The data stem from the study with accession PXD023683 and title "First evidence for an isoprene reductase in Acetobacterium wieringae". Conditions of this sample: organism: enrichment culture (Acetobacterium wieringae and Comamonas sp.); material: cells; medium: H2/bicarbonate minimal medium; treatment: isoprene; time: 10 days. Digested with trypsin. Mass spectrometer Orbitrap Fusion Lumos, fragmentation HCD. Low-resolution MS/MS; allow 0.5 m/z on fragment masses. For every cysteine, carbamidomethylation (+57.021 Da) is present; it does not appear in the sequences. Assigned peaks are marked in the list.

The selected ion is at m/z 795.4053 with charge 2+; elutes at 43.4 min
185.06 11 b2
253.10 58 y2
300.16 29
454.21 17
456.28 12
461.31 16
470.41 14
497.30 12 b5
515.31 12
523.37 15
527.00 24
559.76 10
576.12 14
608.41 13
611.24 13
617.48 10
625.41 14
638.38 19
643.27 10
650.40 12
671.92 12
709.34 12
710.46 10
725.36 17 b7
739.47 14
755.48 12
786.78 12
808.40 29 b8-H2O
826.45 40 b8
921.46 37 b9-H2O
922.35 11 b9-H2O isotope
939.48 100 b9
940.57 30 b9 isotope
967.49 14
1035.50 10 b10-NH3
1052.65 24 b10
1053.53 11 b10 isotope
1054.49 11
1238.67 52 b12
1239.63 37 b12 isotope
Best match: SPSPQLDTILADVYA (0.99)
Mods: none
Monoisotopic mass: 1588.7985 Da
Error: -1.5 ppm
Intensity explained: 58%
Bonds covered: 8 of 14
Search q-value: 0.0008
Measured neutral mass: 1588.796 Da
Order not shown by the fragments: S1-P2, S3-Q5, L6-D7, A11-D12, Y14-A15